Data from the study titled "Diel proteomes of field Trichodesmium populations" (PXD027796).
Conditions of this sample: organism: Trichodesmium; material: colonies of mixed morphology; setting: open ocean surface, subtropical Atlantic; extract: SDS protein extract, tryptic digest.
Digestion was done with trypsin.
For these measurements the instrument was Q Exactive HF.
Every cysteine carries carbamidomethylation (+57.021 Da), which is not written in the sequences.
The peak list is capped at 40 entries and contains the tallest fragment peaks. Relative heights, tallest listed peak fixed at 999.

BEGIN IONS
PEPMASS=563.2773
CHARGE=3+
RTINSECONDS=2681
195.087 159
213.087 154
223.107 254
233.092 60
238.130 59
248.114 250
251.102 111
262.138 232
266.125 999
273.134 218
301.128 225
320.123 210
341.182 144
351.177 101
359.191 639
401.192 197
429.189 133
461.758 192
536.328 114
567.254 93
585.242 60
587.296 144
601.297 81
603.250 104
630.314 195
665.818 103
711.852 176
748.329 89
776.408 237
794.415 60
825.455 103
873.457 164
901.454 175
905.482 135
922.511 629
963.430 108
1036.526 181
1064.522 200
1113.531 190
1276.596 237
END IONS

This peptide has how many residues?
Peptide length = 15 residues.

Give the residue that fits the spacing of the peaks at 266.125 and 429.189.
The distance between the peaks is 163.064, which fits the residue mass of tyrosine (Y), 163.063.

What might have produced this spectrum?
#1 AGHYSSYPNRPVPDK (very strong, 99%)

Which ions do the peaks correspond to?
int(GH) 195.09
int(PD) 213.09
int(YS-CO) 223.11
int(YS-H2O) 233.09
a3 238.13
b3-H2O 248.11
int(YS) 251.10
y2 262.14
b3 266.13
int(HY-CO) 273.13
int(HY) 301.13
y3-H2O 341.18
y3 359.19
a4 401.19
b4 429.19
y8 2+ 461.76
b10 2+ 567.25
b6-H2O 585.24
b6 603.25
y11 2+ 630.31
y12 2+ 711.85
y7 825.46
y8-NH3 905.48
y8 922.51

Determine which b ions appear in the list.
b3, b4, b6 and b10.

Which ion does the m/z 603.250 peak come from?
The ion b6 accounts for m/z 603.250: the first 6 residues (AGHYSS), charge 1+.

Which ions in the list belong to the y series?
y2, y3, y7, y8, y11 and y12.